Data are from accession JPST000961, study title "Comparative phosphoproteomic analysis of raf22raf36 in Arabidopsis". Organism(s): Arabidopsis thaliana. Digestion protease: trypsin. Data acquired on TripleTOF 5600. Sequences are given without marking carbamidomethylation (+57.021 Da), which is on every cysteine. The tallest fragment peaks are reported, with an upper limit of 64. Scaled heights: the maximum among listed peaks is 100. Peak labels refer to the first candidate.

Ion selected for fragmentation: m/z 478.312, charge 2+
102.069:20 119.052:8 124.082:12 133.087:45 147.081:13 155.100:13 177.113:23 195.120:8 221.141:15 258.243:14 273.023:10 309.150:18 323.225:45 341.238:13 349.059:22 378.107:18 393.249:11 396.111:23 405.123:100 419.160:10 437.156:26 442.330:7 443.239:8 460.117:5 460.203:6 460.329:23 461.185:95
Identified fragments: no ion series assigned
Likeliest peptide: no reliable match